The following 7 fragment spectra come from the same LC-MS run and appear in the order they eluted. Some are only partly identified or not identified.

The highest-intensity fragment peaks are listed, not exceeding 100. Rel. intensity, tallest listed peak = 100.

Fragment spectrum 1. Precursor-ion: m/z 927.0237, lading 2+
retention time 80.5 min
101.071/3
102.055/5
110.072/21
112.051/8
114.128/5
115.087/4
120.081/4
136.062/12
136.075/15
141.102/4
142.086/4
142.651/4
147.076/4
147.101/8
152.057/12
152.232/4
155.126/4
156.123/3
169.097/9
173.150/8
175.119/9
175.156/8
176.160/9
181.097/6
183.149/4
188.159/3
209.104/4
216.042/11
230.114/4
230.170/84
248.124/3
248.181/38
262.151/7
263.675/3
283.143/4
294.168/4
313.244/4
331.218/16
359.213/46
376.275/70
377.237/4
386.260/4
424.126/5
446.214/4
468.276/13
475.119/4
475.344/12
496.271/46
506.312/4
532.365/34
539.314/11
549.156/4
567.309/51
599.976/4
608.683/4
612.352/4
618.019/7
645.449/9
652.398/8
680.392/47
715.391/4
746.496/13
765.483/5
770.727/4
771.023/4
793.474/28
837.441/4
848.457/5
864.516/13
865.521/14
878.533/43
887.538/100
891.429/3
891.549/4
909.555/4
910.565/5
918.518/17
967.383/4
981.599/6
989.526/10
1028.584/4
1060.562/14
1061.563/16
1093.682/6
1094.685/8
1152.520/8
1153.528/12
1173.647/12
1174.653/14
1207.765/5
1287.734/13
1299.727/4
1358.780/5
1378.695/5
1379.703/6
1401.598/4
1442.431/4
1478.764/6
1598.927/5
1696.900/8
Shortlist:
* (tmt)-EHALLAY(ph)TLGVK(tmt), firm
Monoisotopic mass: 1852.0265 Da
Identified fragments:
230.170 → intact tag
376.275 → y1
567.309 → b3
680.392 → b4
496.271 → b2
359.213 → b1
532.365 → y3
793.474 → b5
110.072 → immonium H
1061.563 → y7 isotope
331.218 → a1
136.075 → immonium Y
865.521 → b6 isotope
1060.562 → y7
1174.653 → y8 isotope
864.516 → b6
746.496 → y5
468.276 → a2
475.344 → y2
1173.647 → y8
539.314 → a3
216.042 → immonium Y(ph)
989.526 → y6
645.449 → y4
652.398 → a4
1379.703 → b10 isotope
102.055 → immonium E
765.483 → a5
1378.695 → b10
209.104 → internal HA

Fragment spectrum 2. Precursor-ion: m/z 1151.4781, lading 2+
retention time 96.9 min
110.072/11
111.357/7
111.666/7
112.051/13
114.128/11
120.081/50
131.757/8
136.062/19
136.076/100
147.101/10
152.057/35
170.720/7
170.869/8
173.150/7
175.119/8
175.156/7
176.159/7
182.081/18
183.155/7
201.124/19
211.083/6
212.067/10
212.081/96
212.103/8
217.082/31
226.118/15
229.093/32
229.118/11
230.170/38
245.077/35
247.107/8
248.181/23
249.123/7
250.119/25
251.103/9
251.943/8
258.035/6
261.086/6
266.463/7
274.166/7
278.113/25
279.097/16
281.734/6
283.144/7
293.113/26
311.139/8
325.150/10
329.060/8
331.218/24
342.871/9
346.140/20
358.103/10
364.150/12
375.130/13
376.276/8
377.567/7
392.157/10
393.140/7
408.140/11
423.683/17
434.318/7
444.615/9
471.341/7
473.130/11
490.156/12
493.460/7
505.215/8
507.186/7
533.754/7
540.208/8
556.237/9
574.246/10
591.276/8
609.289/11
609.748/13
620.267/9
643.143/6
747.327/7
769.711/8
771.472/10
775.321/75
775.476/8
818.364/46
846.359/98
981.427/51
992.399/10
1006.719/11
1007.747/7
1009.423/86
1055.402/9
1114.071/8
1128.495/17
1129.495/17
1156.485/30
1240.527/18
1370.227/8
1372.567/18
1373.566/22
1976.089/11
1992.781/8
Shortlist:
* (tmt)-TY(ph)SNAYFTDLNNYDEY, firm
Monoisotopic mass: 2300.9354 Da
Protein match: Semaphorin-5A (SEMA5A, Q13591)
Species: Homo sapiens
Identified fragments:
136.076 → immonium Y
846.359 → b5
1009.423 → b6
775.321 → b4
981.427 → a6
120.081 → immonium F
818.364 → a5
230.170 → intact tag
1156.485 → b7
293.113 → y2-H2O
331.218 → b1
1373.566 → b9 isotope
346.140 → internal FTD-H2O
1372.567 → b9
182.081 → y1
1129.495 → a7 isotope
1128.495 → a7
364.150 → internal FTD
408.140 → y3-H2O
392.157 → internal NNY
574.246 → b2
992.399 → b6-NH3
556.237 → b2-H2O
507.186 → internal NNYD
747.327 → a4
393.140 → internal NYD

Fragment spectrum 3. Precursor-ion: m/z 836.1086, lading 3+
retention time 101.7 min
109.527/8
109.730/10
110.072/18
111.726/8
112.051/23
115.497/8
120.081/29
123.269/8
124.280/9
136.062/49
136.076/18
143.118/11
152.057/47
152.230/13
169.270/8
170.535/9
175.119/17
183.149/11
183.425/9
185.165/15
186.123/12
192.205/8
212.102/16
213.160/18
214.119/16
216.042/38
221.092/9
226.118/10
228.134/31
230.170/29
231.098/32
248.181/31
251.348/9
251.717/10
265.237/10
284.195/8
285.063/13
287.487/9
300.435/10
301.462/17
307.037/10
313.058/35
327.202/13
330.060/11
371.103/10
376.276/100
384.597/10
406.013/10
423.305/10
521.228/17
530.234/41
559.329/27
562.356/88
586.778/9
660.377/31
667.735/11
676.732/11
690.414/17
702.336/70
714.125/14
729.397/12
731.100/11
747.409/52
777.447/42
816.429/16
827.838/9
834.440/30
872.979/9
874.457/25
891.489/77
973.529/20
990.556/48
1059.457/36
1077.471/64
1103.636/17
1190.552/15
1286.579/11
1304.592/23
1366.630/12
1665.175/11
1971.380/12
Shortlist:
* (tmt)-SLETSSY(ph)LNVLVNSQWK(tmt), firm
Monoisotopic mass: 2505.2922 Da
Protein match: Actin filament-associated protein 1-like 2 (AFAP1L2, Q8N4X5)
Species: Homo sapiens
Identified fragments:
376.276 → y1
562.356 → y2
891.489 → y5
1077.471 → b7
747.409 → b5
990.556 → y6
777.447 → y4
216.042 → immonium Y(ph)
1059.457 → b7-H2O
231.098 → internal ET
660.377 → b4
228.134 → internal LN
834.440 → b6
230.170 → intact tag
559.329 → b3
874.457 → y5-NH3
1304.592 → b9
973.529 → y6-NH3
136.076 → immonium Y
213.160 → internal VL
1103.636 → y7
690.414 → y3
214.119 → internal NV
816.429 → b6-H2O
1190.552 → b8
185.165 → internal VL-CO
327.202 → internal LNV
186.123 → internal NV-CO
729.397 → b5-H2O
1286.579 → b9-H2O

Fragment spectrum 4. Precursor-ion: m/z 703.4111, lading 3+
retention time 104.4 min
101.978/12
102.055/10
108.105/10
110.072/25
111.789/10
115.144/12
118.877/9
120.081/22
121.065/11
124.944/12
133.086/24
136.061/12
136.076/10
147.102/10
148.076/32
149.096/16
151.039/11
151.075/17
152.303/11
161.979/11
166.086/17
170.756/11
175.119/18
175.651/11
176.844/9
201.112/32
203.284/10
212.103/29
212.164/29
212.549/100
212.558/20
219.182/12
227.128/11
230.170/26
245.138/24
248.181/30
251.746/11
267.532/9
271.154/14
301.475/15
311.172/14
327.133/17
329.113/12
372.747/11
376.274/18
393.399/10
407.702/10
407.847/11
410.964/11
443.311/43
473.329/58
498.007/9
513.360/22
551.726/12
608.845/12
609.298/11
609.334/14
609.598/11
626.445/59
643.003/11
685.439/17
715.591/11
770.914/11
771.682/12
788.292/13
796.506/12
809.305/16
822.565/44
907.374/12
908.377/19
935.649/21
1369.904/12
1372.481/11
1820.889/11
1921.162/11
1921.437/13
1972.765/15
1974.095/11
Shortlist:
* (tmt)-ILGIPVIVTEQY(ph)PK(tmt), good
* (tmt)-ILGIPVIVT(ph)EQYPK(tmt), speculative
The site of the modification is ambiguous.
Monoisotopic mass: 2107.2100 Da
Protein match: Isochorismatase domain-containing protein 1 (ISOC1, Q96CN7)
Species: Homo sapiens
Identified fragments (best match):
626.445 → b4
473.329 → y2
822.565 → b6
230.170 → intact tag
513.360 → b3
935.649 → b7
376.274 → y1
102.055 → immonium E
136.076 → immonium Y

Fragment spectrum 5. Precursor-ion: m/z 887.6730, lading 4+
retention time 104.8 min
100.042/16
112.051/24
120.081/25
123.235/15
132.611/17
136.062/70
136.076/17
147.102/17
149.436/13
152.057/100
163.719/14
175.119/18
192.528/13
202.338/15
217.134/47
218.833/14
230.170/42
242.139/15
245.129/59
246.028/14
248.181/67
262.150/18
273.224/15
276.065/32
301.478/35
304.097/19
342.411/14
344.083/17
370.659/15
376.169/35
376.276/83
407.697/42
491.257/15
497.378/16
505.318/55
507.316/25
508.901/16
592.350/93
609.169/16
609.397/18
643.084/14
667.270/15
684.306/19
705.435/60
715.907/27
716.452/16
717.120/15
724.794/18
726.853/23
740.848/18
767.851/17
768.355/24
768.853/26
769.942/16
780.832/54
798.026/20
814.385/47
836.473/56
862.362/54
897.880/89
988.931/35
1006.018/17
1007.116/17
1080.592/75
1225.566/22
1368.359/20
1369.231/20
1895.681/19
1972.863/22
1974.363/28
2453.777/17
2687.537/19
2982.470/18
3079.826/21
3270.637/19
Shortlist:
* (tmt)-TDYEY(ph)QHSNLYAISAMDGVPFMISEK(tmt), tentative
* (tmt)-TDY(ph)EYQHSNLYAISAMDGVPFMISEK(tmt), tentative
The site of the modification is ambiguous.
Protein match: Multivesicular body subunit 12B (MVB12B, Q9H7P6)
Species: Homo sapiens
Identified fragments (best match):
592.350 → y3
897.880 → b12^2
376.276 → y1
1080.592 → y7
705.435 → y4
836.473 → y5
505.318 → y2
862.362 → b11^2
780.832 → b10^2
230.170 → intact tag
376.169 → internal PFM
988.931 → b14-H2O^2
120.081 → immonium F
304.097 → internal MDG
136.076 → immonium Y
667.270 → b8^2

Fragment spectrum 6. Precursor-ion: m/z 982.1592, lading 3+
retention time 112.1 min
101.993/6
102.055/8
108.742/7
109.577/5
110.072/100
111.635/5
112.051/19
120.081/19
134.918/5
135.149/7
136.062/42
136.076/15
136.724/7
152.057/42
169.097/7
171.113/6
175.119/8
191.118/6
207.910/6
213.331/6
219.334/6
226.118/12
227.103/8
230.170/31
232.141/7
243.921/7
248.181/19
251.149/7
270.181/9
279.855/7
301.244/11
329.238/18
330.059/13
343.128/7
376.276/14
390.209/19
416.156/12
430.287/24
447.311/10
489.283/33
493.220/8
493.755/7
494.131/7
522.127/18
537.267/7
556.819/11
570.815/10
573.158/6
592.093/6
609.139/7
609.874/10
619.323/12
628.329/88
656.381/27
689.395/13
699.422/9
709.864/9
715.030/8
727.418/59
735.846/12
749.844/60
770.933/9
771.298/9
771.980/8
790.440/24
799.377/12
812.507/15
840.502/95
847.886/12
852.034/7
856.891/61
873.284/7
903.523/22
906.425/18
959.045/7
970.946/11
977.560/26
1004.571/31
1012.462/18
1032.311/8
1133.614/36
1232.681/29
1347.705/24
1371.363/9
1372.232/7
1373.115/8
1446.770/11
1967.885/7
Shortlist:
* (tmt)-VTPEALHYDY(ph)VDVETLTSIVSAGR, firm
Monoisotopic mass: 2943.4470 Da
Protein match: Actin filament-associated protein 1-like 1 (AFAP1L1, Q8TED9)
Species: Homo sapiens
Identified fragments:
110.072 → immonium H
840.502 → b6
628.329 → b9^2
856.891 → b12^2
749.844 → b10^2
727.418 → b5
1133.614 → y11
1004.571 → y10
230.170 → intact tag
1232.681 → y12
656.381 → b4
977.560 → b7
790.440 → y8
430.287 → b2
1347.705 → y13
903.523 → y9
390.209 → y4
522.127 → internal YDY(ph)
329.238 → b1
906.425 → b13^2
1012.462 → b15-H2O^2
136.076 → immonium Y
812.507 → a6
689.395 → y7
619.323 → b9-H2O^2
799.377 → b11^2
847.886 → b12-H2O^2
416.156 → internal HYD
1446.770 → y14
301.244 → a1
970.946 → b14^2
570.815 → b8^2
699.422 → a5
102.055 → immonium E
227.103 → internal PE
175.119 → y1
232.141 → y2
1967.885 → y17
251.149 → internal LH
573.158 → internal DY(ph)VD

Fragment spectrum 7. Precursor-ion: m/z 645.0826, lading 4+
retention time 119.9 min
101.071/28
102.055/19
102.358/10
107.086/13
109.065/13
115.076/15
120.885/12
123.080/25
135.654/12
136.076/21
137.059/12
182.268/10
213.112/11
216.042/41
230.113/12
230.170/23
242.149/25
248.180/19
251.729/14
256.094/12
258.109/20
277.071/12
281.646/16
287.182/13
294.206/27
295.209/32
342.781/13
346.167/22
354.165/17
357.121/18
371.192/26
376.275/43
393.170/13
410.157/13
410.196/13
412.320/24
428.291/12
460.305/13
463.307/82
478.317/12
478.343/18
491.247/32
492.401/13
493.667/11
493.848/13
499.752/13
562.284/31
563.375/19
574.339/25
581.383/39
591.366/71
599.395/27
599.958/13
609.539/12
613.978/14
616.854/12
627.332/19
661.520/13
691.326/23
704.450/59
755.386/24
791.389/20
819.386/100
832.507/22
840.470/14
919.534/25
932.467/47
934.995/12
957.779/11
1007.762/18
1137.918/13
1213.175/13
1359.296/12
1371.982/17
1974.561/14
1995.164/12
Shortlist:
* (tmt)-NM(ox)AEQIIQEIY(ph)SQIQSK(tmt), good
Monoisotopic mass: 2576.2963 Da
Protein match: Transketolase (TKT, P29401)
Species: Homo sapiens
Identified fragments:
819.386 → b5
463.307 → y2
591.366 → y3
704.450 → y4
932.467 → b6
376.275 → y1
216.042 → immonium Y(ph)
491.247 → b2
562.284 → b3
101.071 → immonium Q
371.192 → internal EQI
574.339 → y3-NH3
919.534 → y6
755.386 → b5-CH4SO
230.170 → intact tag
691.326 → b4
832.507 → y5
136.076 → immonium Y
791.389 → a5
627.332 → b4-CH4SO
102.055 → immonium E
287.182 → y3-H2O^2
934.995 → y13-H2O^2

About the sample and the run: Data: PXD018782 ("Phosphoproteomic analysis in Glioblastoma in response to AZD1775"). This sample is of Homo sapiens origin. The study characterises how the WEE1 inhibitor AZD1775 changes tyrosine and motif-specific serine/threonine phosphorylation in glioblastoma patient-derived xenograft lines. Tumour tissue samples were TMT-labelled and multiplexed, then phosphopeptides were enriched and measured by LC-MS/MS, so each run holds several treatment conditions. Proteins were digested with trypsin. The experiment used HCD for fragmentation.